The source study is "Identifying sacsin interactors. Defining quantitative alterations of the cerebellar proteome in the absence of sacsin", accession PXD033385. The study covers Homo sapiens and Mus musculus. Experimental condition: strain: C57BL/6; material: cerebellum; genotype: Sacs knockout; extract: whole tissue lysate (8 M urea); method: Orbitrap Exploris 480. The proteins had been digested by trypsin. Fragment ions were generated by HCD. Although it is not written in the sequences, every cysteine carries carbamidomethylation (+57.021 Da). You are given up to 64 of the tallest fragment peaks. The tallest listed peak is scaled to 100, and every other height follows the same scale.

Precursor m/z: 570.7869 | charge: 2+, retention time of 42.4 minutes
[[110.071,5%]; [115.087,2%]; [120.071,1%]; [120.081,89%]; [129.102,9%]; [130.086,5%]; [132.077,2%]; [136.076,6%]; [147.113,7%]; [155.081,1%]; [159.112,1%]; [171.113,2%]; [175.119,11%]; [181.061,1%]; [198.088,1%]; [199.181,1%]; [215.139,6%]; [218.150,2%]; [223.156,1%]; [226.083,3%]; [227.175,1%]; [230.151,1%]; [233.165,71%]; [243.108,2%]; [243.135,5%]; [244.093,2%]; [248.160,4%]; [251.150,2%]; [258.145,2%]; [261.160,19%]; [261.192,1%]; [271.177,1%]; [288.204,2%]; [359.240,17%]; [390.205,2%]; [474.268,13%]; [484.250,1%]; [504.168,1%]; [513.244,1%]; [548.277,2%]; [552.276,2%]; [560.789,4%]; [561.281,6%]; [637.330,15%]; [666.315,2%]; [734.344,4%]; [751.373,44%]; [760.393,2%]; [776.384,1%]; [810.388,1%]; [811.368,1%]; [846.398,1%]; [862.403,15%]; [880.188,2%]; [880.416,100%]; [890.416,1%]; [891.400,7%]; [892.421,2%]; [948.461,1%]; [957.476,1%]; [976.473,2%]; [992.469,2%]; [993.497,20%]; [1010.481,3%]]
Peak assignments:
immonium F: 120.08
immonium Y: 136.08
y1: 175.12
int LE-CO: 215.14
int EN-H2O: 226.08
a2: 233.17
int LE: 243.14
int EN: 244.09
b2: 261.16
y2-NH3: 271.18
y2: 288.20
y3: 359.24
b3: 390.21
y4: 474.27
y5: 637.33
y6-NH3: 734.34
y6: 751.37
y7-H2O: 862.40
y7: 880.42
y8-NH3: 976.47
y8: 993.50
ID: FLENYDAIR, high
PTMs: none
Monoisotopic mass: 1139.5611 Da
Mass error: -1.6 ppm
Bond coverage: 8 of 8
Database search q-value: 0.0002
Organism: Mus musculus
Precursor neutral mass: 1139.559 Da
Stretches of unproven order: none